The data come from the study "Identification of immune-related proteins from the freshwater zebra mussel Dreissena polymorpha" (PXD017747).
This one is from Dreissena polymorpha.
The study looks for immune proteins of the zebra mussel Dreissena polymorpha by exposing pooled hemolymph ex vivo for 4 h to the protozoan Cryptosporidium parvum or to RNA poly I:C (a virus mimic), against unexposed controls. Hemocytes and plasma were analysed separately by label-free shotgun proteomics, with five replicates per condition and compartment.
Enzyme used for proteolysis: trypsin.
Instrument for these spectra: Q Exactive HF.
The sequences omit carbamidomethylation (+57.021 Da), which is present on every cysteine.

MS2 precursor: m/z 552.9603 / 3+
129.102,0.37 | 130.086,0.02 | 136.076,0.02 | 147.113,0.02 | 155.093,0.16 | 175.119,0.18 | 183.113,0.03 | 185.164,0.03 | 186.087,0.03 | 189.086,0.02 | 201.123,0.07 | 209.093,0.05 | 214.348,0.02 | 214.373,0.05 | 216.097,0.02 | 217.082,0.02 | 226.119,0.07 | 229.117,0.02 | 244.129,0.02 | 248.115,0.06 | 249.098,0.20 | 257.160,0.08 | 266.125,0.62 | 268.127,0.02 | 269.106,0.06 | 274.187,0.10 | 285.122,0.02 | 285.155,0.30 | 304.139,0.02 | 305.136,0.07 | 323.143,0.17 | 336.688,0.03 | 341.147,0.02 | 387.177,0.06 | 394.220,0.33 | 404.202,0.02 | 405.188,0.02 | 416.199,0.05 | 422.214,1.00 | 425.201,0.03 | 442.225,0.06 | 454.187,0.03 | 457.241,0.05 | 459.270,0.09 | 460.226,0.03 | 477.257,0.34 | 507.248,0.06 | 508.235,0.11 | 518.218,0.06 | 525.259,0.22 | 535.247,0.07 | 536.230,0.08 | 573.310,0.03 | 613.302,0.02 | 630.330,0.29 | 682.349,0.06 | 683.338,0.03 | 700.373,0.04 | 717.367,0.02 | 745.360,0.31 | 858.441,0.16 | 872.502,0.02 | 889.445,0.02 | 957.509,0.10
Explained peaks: {"y1 +R": 175.119, "y2 +V": 274.187, "y4 +GQ": 459.270, "y5 +N": 573.310, "y6 +G": 630.330, "y7 +D": 745.360, "y8 +L": 858.441, "y9 +V": 957.509, "b2 +DK": 244.129, "y2-NH3": 257.160, "y6-NH3": 613.302, "b2-H2O": 226.119, "b3-H2O": 341.147, "b6-H2O": 682.349, "b6-NH3": 683.338, "internal GQV": 285.155, "internal DNKV": 457.241}
Peptide candidates:
1) DKDNKVVLDGNGQVR 98%
PTMs: none | Molecular formula: C68H117N23O25 | Monoisotopic mass: 1655.8591 Da | Precursor mass error: -0.0 ppm | Matched intensity: 28% | Bond coverage: 9 of 14 | Order not fixed by the main ion series: D1-K2, D3-V6, G12-Q13